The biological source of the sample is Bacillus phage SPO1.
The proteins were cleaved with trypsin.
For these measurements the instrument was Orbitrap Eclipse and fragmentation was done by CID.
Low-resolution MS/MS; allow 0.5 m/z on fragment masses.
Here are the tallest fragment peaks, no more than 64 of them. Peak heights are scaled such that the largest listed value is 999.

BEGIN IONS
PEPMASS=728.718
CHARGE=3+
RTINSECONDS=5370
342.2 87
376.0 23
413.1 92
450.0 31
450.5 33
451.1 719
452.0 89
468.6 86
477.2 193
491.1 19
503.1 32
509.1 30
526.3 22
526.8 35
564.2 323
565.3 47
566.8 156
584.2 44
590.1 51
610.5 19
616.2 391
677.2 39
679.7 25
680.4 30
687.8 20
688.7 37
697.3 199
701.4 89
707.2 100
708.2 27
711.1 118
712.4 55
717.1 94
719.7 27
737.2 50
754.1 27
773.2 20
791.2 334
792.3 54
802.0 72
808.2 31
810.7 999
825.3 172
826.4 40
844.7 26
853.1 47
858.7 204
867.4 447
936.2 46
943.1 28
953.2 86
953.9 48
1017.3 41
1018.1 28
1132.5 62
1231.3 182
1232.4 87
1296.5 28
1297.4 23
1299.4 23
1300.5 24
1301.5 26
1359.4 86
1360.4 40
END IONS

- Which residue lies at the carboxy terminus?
  Lysine, written K.

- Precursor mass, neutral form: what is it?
  2183.132 Da. Working: subtract the proton mass 1.00728 from the m/z, then multiply by 3.

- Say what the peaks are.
  y1 451.1; y2 564.2; y3 711.1; y4 825.3; y4++ 413.1; y5 953.2; y5++ 477.2; y7++ 584.2; y8 1296.5; y9++ 697.3; y10++ 754.1; b1 376.0; b2 491.1; b3 590.1; b4 677.2; b5 791.2; b7 1017.3; b7++ 509.1; b8++ 566.8; b9 1231.3; b9++ 616.2; b10 1359.4; b11++ 737.2; b12++ 810.7; b13++ 867.4; y4-NH3 808.2; b5-H2O 773.2; b13-H2O++ or b13-NH3++ 858.7; y1 M+1 452.0; y2 M+1 565.3; b5 M+1 792.3; y4 M+1 826.4; b7 M+1 1018.1; b9 M+1 1232.4; y8 M+1 1297.4; b10 M+1 1360.4

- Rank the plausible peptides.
  [+304.2071]-ADVSNPEDVQNM[+15.9949]IK[+304.2071], probability 0.99

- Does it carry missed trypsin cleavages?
  Count: 0.